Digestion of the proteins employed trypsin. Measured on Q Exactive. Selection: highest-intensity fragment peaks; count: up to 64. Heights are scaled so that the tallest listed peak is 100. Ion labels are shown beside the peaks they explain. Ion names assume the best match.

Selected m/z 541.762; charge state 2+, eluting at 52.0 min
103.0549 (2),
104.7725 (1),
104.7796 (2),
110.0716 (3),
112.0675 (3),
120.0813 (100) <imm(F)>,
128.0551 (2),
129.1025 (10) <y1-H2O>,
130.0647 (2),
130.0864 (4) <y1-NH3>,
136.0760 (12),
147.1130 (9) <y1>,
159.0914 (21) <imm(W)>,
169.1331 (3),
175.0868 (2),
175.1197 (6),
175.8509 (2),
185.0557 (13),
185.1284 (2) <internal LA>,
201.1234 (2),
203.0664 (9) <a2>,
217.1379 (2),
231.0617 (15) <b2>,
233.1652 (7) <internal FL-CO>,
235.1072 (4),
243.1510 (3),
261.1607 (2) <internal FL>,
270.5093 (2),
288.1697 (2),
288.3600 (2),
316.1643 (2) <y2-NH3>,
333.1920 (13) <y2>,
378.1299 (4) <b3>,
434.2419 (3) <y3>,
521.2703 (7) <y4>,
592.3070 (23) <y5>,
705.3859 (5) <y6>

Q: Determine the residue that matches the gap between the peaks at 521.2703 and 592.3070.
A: The spacing of 71.0367 matches alanine (A), whose residue mass is 71.0371.

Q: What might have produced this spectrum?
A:
1. DDFLASTWK (0.99)